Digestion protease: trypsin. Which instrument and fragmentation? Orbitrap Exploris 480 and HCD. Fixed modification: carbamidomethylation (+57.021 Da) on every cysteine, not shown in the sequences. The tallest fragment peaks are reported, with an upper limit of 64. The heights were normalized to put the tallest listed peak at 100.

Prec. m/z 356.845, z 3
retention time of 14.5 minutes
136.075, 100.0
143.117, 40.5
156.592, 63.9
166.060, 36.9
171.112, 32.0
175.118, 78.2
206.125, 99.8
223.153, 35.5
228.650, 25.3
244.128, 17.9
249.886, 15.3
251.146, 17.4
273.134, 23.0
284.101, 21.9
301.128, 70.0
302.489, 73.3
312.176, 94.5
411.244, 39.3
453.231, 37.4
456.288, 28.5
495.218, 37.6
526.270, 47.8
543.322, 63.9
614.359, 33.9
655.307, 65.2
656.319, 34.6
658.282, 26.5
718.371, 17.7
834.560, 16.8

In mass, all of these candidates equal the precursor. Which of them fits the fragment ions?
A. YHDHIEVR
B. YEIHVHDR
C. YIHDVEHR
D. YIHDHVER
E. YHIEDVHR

E fits best. The counts of b and y ions that match are 3 for A, 3 for B, 5 for C, 3 for D and 10 for E.

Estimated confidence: 0.99
Matched peaks:
136.08 → immonium Y
156.59 → y2^2
175.12 → y1
206.13 → y3^2
273.13 → a2
301.13 → b2
302.49 → y7^3
312.18 → y2
411.24 → y3
453.23 → y7^2
495.22 → HIED internal
526.27 → y4
655.31 → y5
658.28 → b5